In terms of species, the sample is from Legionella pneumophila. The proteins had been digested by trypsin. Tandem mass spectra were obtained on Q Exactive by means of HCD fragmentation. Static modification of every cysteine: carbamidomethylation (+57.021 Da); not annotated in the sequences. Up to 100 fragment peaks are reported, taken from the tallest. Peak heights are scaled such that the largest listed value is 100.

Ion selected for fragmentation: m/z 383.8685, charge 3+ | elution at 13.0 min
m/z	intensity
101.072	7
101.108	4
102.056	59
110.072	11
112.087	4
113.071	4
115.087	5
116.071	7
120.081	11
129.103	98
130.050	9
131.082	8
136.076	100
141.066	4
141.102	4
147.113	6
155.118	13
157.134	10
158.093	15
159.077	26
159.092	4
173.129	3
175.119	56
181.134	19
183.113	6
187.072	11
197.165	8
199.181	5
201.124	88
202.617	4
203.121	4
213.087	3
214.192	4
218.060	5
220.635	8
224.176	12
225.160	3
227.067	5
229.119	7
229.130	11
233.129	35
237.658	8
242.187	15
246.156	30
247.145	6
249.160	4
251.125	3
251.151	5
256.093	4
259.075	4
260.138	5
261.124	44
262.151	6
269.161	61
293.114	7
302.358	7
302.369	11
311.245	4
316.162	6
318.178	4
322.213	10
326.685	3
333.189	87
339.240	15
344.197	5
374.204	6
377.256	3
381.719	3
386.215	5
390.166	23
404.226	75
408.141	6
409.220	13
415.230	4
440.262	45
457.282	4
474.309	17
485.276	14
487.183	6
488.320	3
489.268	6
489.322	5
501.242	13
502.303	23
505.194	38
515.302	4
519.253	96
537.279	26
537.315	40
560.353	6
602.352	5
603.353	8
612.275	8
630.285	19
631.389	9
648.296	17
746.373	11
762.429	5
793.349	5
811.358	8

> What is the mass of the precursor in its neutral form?
With 1.00728 as the proton mass, (m/z − 1.00728) × 3 = 1148.584 Da.

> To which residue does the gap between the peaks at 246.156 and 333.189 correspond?
For a gap of 87.033, the match is serine (S), with residue mass 87.032.

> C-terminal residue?
R, arginine.

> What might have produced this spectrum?
KIPYEDASAR
Match confidence: confident

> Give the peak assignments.
y1 at 175.12, y2 at 246.16, y3 at 333.19, y4 at 404.23, y4^2 at 202.62, y5 at 519.25, y6 at 648.30, y7 at 811.36, b2 at 242.19, b3 at 339.24, b4 at 502.30, b6 at 746.37, y1-NH3 at 158.09, y2-NH3 at 229.13, y3-NH3 at 316.16, y4-H2O at 386.22, y5-H2O at 501.24, y5-H2O^2 at 251.13, y6-H2O at 630.29, y7-H2O at 793.35, b2-H2O at 224.18, b2-NH3 at 225.16, b3-NH3 at 322.21, b4-NH3 at 485.28, a1 at 101.11, a2 at 214.19, a3 at 311.25, a4 at 474.31, internal AS-CO at 131.08, internal AS-H2O at 141.07, internal AS at 159.08, internal DA at 187.07, internal PY-CO at 233.13, internal PY at 261.12, internal YE at 293.11, internal PYE at 390.17, internal YED at 408.14, internal PYED at 505.19, imm E at 102.06, imm R-NH3 at 112.09, imm Y at 136.08

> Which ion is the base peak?
m/z 136.076 represents imm Y, namely the immonium ion of tyrosine.

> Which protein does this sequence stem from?
Outer membrane lipid asymmetry maintenance protein MlaD (mlaD, A0A2S6F1U2), residues 92 to 101.